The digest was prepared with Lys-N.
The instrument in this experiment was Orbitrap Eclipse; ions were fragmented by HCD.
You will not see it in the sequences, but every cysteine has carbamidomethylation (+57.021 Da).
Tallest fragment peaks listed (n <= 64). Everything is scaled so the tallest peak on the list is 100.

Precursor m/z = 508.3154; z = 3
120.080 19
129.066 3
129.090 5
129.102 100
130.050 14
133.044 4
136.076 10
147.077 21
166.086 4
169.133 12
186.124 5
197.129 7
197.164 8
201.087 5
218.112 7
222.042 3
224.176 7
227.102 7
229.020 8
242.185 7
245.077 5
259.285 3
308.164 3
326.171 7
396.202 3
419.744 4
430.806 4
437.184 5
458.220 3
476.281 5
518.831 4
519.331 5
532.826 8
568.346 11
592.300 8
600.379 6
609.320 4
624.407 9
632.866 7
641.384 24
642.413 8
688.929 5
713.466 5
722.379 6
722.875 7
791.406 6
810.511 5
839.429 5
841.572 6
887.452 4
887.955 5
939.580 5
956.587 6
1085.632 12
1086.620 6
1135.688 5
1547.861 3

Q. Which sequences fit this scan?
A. KLPVEDKIRIIAQ
Reliability: very high
Also possible: -

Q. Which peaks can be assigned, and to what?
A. y_1 147.077, y_2 218.112, y_5 600.379, y_6 713.466, y_7 841.572, y_8 956.587, y_9 1085.632, y_11 2+ 641.384, b_2 242.185, b_12 2+ 688.929, y_1-H2O 129.066, y_1-NH3 130.050, y_2-NH3 201.087, y_8-NH3 939.580, y_11-NH3 2+ 632.866, b_2-H2O 224.176, internal PVE 326.171

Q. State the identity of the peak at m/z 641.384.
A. m/z 641.384, ion y_11 2+, the last 11 residues (PVEDKIRIIAQ), charge 2+.

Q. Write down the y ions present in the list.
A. y1, y2, y5, y6, y7, y8, y9 and y11.

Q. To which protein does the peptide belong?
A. C-1-tetrahydrofolate synthase, cytoplasmic (MTHFD1, P11586), residues 819 to 831.

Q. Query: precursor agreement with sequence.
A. The theoretical value, m/z 508.3154, yields a relative error of +0.1 ppm.